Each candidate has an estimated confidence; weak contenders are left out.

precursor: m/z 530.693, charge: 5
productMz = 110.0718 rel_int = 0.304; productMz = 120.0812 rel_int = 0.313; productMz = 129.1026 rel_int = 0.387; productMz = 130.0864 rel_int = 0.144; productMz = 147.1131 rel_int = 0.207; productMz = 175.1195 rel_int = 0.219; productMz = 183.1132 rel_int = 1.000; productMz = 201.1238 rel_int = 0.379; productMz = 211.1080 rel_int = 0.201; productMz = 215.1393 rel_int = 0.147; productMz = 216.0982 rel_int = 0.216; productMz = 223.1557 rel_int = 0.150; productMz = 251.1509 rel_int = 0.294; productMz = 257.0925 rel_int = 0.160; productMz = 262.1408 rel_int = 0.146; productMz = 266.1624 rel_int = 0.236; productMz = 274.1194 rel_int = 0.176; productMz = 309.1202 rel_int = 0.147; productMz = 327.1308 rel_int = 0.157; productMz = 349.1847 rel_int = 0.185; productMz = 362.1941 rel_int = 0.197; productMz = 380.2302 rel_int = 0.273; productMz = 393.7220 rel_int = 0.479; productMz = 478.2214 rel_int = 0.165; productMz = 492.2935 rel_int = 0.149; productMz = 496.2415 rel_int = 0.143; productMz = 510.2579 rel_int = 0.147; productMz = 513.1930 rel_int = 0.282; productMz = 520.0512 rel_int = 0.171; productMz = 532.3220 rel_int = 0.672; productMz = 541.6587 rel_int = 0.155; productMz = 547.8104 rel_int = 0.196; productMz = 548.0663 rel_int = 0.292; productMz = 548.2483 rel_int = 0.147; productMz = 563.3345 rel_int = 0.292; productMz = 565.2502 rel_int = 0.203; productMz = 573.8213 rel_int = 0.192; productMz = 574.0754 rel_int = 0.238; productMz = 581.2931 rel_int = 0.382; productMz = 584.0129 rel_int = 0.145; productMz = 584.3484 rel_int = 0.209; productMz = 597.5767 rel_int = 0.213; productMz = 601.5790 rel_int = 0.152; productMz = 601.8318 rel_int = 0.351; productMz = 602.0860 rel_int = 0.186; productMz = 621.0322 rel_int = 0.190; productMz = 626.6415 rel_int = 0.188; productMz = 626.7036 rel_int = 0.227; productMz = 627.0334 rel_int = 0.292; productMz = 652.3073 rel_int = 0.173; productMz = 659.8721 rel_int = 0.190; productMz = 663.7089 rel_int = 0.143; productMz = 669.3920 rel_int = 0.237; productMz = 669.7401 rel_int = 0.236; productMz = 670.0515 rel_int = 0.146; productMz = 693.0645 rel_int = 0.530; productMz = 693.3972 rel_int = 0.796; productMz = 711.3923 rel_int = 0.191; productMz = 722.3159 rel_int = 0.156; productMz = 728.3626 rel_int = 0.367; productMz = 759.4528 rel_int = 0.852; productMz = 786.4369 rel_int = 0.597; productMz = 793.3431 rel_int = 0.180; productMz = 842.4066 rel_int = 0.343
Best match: EVESQAQQQLERAKHKPVAFAVR (prob. 0.90)
Modified residues: none; Calculated mass: 2648.4147 Da; Bonds covered: 8 of 22; Precursor neutral mass: 2648.429 Da; Order taken from the database: E1-Q5, Q9-K16, P17-V18, F20-V22
Peak labels: 110.0718 is H immonium | 120.0812 is F immonium | 175.1195 is y1+ | 201.1238 is a2+ | 211.1080 is b2-H2O+ | 380.2302 is y7++ | 492.2935 is y4+ | 563.3345 is y5+ | 584.0129 is y15+++ | 584.3484 is y15+++ iso1 | 626.7036 is y16+++ | 627.0334 is y16+++ iso1 | 669.3920 is y17+++ | 693.0645 is y18+++ | 693.3972 is y18+++ iso1 | 759.4528 is y7+

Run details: Origin (species): Homo sapiens. The digesting enzyme was trypsin. Fragmentation mode: HCD.